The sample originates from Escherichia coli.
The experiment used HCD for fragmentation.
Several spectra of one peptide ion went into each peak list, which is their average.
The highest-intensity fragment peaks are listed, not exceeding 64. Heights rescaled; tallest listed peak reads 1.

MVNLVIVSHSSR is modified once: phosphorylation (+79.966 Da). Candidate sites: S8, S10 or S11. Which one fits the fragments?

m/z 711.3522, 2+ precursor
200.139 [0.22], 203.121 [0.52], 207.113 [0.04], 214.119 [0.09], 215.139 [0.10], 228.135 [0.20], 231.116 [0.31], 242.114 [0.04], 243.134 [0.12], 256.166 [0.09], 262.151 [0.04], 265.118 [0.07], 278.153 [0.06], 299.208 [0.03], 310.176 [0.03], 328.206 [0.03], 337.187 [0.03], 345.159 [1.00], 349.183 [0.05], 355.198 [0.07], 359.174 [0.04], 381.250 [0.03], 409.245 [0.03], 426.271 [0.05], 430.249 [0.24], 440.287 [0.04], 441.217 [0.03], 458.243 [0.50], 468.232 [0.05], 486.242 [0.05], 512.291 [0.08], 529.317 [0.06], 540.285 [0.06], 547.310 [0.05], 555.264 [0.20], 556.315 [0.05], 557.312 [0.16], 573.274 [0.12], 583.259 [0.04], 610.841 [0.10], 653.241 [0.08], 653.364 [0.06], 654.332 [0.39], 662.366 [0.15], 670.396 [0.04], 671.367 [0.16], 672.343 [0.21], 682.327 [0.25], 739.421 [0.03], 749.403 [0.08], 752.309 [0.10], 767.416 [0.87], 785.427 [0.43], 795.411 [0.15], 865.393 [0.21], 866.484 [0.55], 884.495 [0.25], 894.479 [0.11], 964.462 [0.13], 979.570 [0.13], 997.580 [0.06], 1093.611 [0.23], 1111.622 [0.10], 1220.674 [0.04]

The residue carrying it is S8: MVNLVIVS[Phospho]HSSR. With the modification on S8 there is a fit to y3 at 349.183 and y4 at 486.242; with it on S10 there is not. The ion evidence from y2 at 262.151, y3 at 349.183 and y4 at 486.242 matches a modified S8 and not a modification on S11.

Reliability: 98%
What each peak is:
ion	m/z
y2	262.151
y3	349.183
y4	486.242
y5	653.241
y6	752.309
y7	865.393
y8	964.462
b2	231.116
b3	345.159
b4	458.243
b5	557.312
b6	670.396
y4-H2O	468.232
y5-H3PO4	555.264
y6-H3PO4	654.332
y7-H3PO4	767.416
y8-H3PO4	866.484
y9-H3PO4	979.570
y10-H3PO4	1093.611
y10-H3PO4^2+	547.310
b4-NH3	441.217
b5-NH3	540.285
b6-NH3	653.364
a2	203.121
a4	430.249
a5	529.317
prec-H3PO4^2+	662.366
internal-NL-CO	200.139
internal-VN	214.119
internal-NL	228.135
internal-VNLV	426.271
internal-NLVI	440.287